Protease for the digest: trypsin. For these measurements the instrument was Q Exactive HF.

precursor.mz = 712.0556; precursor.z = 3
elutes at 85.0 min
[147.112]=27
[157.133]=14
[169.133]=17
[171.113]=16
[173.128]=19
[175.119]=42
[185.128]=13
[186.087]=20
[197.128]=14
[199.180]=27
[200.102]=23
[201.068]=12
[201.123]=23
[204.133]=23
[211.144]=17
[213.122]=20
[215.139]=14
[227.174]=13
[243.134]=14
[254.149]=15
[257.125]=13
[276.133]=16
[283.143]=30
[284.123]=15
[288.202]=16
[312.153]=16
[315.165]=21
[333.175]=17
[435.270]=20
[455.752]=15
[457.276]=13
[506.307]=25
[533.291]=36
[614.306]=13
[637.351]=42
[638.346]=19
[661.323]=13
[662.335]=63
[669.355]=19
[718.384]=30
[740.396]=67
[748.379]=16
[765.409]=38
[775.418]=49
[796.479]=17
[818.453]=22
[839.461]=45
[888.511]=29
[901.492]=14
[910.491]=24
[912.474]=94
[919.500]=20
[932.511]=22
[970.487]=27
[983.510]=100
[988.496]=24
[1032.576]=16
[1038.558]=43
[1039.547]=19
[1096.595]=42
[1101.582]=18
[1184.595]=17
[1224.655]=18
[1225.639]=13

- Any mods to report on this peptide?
  No.

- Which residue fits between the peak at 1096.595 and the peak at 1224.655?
  The two peaks differ by 128.060; this matches glutamine (Q), residue mass 128.059.

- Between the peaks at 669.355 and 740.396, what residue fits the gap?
  Gap of 71.041 observed, consistent with residue mass 71.037 for alanine (A).

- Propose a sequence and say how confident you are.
  KQLSPDAVAQLAFQMAFLR
How sure: firm, 99%

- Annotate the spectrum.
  {"157.133": "int. LA-CO", "171.113": "int. AV", "173.128": "int. LS-CO", "175.119": "y1", "185.128": "int. LA", "200.102": "int. AQ", "201.123": "int. LS", "276.133": "int. FQ", "284.123": "int. PDA", "288.202": "y2", "435.270": "y3", "455.752": "b9++", "457.276": "b4", "506.307": "y4", "637.351": "y5", "669.355": "b6", "740.396": "b7", "748.379": "y6-NH3", "765.409": "y6", "839.461": "b8", "910.491": "b9", "912.474": "y7", "983.510": "y8", "1038.558": "b10", "1096.595": "y9", "1224.655": "y10"}
Likely also present: GAGAYIC(nem)GEETALIESIEGK (3+), giving y1 147.112, b3 186.087, y2 204.133, b4 257.125, y3 333.175, y5 533.291, y6 662.335, y7 775.418